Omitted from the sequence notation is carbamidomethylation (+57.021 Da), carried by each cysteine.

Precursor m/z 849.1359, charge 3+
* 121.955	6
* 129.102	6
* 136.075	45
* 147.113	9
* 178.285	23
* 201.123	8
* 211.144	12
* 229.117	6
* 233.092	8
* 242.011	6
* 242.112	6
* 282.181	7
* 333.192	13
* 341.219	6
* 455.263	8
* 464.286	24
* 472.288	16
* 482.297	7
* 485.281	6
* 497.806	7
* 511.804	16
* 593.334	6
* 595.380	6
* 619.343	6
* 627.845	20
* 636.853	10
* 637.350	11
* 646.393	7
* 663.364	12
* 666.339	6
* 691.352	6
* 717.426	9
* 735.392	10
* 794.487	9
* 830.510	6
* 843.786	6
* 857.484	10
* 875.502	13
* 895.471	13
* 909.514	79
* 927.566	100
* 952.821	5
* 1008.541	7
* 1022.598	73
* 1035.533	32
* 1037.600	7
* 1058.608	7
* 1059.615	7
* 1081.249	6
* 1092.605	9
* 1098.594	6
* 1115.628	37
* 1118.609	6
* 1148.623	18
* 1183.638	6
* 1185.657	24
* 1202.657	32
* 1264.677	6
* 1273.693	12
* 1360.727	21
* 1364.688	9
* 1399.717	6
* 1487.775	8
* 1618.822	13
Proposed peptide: AASVRPVLDIYSASGMPLASLLWK
ID confidence: confident, 99%
Modifications: none
Chemical formula: C117H189N29O32S
Monoisotopic mass: 2544.3774 Da
Error: +3.3 ppm
Intensity explained: 73%
From protein: Vacuolar protein sorting-associated protein 16 homolog (VPS16, Q9H269)
Species: Homo sapiens
Precursor neutral mass: 2544.386 Da
Fragment ions:
  147.113 y1+
  333.192 y2+
  646.393 y5+
  717.426 y6+
  830.510 y7+
  927.566 y8+
  464.286 y8++
  1058.608 y9+
  1115.628 y10+
  1202.657 y11+
  1273.693 y12+
  637.350 y12++
  1360.727 y13+
  485.281 b5+
  794.487 b8+
  909.514 b9+
  455.263 b9++
  1022.598 b10+
  511.804 b10++
  1185.657 b11+
  593.334 b11++
  636.853 b12++
  1487.775 b15+
  1618.822 b16+
  129.102 y1-H2O+
  1098.594 y10-NH3+
  627.845 b12-H2O++
  663.364 b13-H2O++
  735.392 b15-H2O++
  201.123 int. SL
  211.144 int. PL
  229.117 int. LD
  282.181 int. PLA
  482.297 int. PLASL
  595.380 int. PLASLL
  136.075 Y immonium
  1059.615 y9+ isotope

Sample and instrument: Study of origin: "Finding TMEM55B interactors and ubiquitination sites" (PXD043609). Source species: Homo sapiens. Enzymatic digestion was performed using trypsin. Spectra were acquired by HCD fragmentation; the instrument was Orbitrap Fusion Lumos.